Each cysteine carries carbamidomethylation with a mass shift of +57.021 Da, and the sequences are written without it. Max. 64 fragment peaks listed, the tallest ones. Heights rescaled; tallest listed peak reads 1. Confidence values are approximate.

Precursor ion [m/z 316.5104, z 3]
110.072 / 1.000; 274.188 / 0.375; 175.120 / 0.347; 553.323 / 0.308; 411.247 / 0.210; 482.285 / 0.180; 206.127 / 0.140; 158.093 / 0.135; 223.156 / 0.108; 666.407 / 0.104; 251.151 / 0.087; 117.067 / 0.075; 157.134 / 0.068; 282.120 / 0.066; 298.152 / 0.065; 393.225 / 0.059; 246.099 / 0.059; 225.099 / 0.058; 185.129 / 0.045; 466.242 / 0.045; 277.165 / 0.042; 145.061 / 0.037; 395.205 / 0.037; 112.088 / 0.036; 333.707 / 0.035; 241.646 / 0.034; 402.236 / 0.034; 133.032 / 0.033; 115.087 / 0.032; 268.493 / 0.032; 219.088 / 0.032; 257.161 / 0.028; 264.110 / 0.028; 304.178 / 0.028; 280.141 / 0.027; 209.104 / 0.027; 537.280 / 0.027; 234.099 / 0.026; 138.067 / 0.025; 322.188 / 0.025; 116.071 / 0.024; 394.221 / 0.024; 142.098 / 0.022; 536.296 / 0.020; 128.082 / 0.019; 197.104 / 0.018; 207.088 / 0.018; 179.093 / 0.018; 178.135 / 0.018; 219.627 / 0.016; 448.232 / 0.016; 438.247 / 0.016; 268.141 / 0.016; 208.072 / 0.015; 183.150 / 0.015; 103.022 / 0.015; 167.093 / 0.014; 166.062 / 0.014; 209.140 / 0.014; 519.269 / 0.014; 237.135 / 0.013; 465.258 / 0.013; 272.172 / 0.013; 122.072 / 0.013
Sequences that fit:
1) GSHLAAHVR - 0.99
PTMs: none; Molecular formula: C40H66N16O11; Explained intensity: 88%; Protein: Zinc finger protein 316 (ZNF316, A6NFI3); Protein positions: 759-767; Taxon: Homo sapiens; Stretches of unproven order: G1-S2
Ions assigned:
- imm H, 110.072
- y2, 274.188
- y1, 175.120
- y5, 553.323
- y3, 411.247
- y4, 482.285
- y3++, 206.127
- y1-NH3, 158.093
- internal HL-CO, 223.156
- y6, 666.407
- internal HL, 251.151
- a2, 117.067
- internal LA-CO, 157.134
- b3, 282.120
- internal HLAA, 393.225
- internal SH, 225.099
- internal LA, 185.129
- b5, 466.242
- y5++, 277.165
- b2, 145.061
- b4, 395.205
- imm R-NH3, 112.088
- y6++, 333.707
- y4++, 241.646
- y7++, 402.236
- y7+++, 268.493
- y2-NH3, 257.161
- b3-H2O, 264.110
- internal AAH, 280.141
- internal AH, 209.104
- b6, 537.280
- internal HLA, 322.188
- y3-NH3, 394.221
- y5-NH3, 536.296
- internal SH-CO, 197.104
- internal SH-H2O, 207.088
- b5-H2O, 448.232
- a5, 438.247
- internal HV-CO, 209.140
- b6-H2O, 519.269
- internal HV, 237.135
- y4-NH3, 465.258

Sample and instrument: The material is from Homo sapiens. The sample: strain: U2OS; material: cells; method: Q Exactive HF; fraction: F2. Proteins were digested with trypsin. Which fragmentation method? HCD.